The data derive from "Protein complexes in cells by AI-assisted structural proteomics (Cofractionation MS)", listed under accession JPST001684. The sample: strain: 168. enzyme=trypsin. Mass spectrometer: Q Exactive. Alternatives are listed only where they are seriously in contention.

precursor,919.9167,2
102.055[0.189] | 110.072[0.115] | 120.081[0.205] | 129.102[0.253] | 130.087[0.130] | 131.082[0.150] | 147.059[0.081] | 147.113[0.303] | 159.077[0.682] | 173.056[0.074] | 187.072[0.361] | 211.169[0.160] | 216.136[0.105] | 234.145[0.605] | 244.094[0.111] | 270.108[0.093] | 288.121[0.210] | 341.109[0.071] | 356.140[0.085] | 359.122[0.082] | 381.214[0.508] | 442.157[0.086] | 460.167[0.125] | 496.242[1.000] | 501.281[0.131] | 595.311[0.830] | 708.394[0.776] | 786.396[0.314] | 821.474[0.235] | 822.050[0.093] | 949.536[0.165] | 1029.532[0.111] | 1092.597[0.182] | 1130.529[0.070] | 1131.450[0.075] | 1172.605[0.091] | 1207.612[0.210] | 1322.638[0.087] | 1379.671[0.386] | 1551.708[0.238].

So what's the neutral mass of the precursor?
Neutral mass = 2 × (m/z − 1.00728) = 1837.819 Da.

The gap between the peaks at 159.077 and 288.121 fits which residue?
Observed 129.044, residue mass 129.043, matched to glutamate (E).

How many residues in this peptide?
It contains 17 residues.

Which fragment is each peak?
496.242 is y4, 595.311 is y5, 708.394 is y6, 159.077 is b2, 234.145 is y2, 381.214 is y3, 1379.671 is y12, 187.072 is int(GE), 147.113 is y1, 129.102 is y1-18, 1551.708 is y14, 821.474 is y7, 288.121 is b3, 1207.612 is y10, 120.081 is immonium F, 102.055 is immonium E, 1092.597 is y9, 949.536 is y8, 131.082 is a2, 130.087 is y1-17, 460.167 is b5, 244.094 is int(GEG), 216.136 is y2-18, 270.108 is b3-18, 1322.638 is y11, 442.157 is b5-18, 359.122 is int(GEGD), 1131.450 is b11, 173.056 is int(GD)

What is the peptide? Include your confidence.
1. TGEGDGDDE[+14.0157]QIIVDFSK [high]

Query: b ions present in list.
b2, b3, b5 and b11.

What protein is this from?
Uncharacterized protein YceE (yceE, O34384), residues 82 to 98.

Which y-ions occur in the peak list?
y1, y2, y3, y4, y5, y6, y7, y8, y9, y10, y11, y12 and y14.

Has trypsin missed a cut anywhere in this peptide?
No missed cleavages.